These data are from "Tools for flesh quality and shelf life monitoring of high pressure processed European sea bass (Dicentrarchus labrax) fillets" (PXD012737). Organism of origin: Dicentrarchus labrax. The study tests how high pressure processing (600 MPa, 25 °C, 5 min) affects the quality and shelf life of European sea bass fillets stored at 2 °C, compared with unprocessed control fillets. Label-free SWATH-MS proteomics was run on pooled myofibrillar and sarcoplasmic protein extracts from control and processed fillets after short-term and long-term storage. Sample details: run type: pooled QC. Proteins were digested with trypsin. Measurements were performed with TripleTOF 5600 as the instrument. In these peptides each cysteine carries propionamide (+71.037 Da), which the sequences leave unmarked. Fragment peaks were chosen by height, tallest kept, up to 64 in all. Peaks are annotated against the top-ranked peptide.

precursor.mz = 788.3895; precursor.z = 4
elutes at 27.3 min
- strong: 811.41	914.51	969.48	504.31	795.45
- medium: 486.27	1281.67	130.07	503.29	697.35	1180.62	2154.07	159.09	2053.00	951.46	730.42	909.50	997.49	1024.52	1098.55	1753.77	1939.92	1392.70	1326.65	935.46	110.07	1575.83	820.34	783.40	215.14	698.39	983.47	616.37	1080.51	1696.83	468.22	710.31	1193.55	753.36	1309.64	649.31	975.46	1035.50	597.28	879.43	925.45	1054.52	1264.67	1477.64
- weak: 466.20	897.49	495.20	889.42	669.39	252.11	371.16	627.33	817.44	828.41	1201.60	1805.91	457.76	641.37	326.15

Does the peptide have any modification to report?
None to report.

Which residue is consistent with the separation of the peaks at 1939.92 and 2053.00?
The observed gap, 113.08, agrees with the residue mass of leucine or isoleucine (L/I), 113.08.

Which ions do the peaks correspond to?
y4 (504.31), y5 +H (641.37), y6 +G (698.39), y7 +P (795.45), y8 +N (909.50), y9 +D (1024.52), y11 +GV (1180.62), y12 +T (1281.67), y15 +CIQ (1696.83), y17 +DQ (1939.92), y18 +L (2053.00), y19 +T (2154.07), b4 (486.27), b6 +PN (697.35), b7 +N (811.41), b8 +W (997.49), b9 +T (1098.55), b11 +LD (1326.65), b15++ (935.46), y13-NH3 (1392.70), b9-H2O (1080.51), b11-NH3 (1309.64), LT internal (215.14), H immonium (110.07), W immonium (159.09)

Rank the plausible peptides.
DRLTPNNWTLDQCIQTGVDNPGHPFIK
Estimated confidence: confident, 99%

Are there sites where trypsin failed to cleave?
It contains 1, located after R2.

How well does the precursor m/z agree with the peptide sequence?
Theory gives m/z 788.3911; the error is then -2.0 ppm.

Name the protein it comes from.
Creatine kinase S-type, mitochondrial (ckmt2a, A0A8C4E240), residues 97 to 123.